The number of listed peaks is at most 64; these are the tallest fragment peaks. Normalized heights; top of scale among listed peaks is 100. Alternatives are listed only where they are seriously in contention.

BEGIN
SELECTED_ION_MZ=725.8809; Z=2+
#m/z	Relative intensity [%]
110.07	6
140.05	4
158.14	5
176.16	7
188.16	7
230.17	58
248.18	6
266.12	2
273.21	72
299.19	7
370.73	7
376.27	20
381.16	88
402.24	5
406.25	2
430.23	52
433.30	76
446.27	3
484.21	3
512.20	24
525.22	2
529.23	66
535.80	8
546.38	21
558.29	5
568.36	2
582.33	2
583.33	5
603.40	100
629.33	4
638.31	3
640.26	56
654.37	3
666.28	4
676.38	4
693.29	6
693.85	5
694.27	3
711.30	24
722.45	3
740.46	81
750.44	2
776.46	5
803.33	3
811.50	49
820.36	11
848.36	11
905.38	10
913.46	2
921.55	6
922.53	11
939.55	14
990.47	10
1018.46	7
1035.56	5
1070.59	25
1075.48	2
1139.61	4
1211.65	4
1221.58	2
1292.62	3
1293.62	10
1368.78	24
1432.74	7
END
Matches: {"(tmt)-C(triox)MQAHGIGK(tmt)": 0.90}
Modified residues: a TMT 6/10/11-plex tag on the N-terminus, trioxidation on C1 and a TMT 6/10/11-plex tag on K9
Theoretical neutral mass: 1449.7474 Da
Precursor mass error: -0.1 ppm
Intensity explained: 68%
Peak annotations: [(110.07, "Imm-H"), (230.17, "tag ion"), (266.12, "internal AHG"), (370.73, "y5++"), (376.27, "y1"), (381.16, "b1"), (406.25, "y6++"), (433.30, "y2"), (484.21, "a2"), (512.20, "b2"), (535.80, "y8++"), (546.38, "y3"), (603.40, "y4"), (640.26, "b3"), (693.29, "b4-H2O"), (694.27, "b4-NH3"), (711.30, "b4"), (740.46, "y5"), (811.50, "y6"), (820.36, "a5"), (848.36, "b5"), (905.38, "b6"), (922.53, "y7-NH3"), (939.55, "y7"), (990.47, "a7"), (1018.46, "b7"), (1070.59, "y8"), (1075.48, "b8")]

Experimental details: Species sampled: Nematostella vectensis. The protein sample was treated with trypsin for digestion. The instrument used was Q Exactive.